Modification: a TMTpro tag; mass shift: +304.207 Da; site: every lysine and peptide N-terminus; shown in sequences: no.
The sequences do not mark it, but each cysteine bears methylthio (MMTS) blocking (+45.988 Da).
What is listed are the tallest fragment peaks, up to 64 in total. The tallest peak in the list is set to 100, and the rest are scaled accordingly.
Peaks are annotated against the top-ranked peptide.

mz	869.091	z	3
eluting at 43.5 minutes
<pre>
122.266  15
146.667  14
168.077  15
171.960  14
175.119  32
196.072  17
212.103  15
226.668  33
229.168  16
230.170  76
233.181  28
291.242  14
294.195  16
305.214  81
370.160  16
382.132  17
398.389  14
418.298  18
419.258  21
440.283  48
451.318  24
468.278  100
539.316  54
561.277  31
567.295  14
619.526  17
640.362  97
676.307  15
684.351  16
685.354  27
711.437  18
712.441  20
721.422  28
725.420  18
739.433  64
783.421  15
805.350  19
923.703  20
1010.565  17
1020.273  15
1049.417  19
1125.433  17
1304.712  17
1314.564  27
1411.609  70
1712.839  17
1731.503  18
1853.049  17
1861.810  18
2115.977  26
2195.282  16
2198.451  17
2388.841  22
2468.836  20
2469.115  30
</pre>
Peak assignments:
175.12: y1
561.28: y4
676.31: y5
805.35: y6
1049.42: y8
1314.56: y11
1411.61: y12
419.26: b2
305.21: tag ion
Best match: GGPPCKPPAPEDEDEAWR, probability 90%
Share of listed intensity explained: 21%
Cleavages seen: 8 of 17
Protein: Protein PRRC2A (PRRC2A, P48634)
Residues: 433-450
Species: Homo sapiens
Observed mass: 2604.251 Da
Order taken from the database: G1-G2, P3-K6, P8-P10, E11-D12, E15-W17

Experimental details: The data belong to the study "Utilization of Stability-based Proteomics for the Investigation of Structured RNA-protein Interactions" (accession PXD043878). The sample was prepared from Homo sapiens. Conditions of this sample: strain: LNCaP; material: nuclear lysate. Proteins were digested with trypsin. The instrument was Orbitrap Exploris 480, and the fragmentation method was HCD.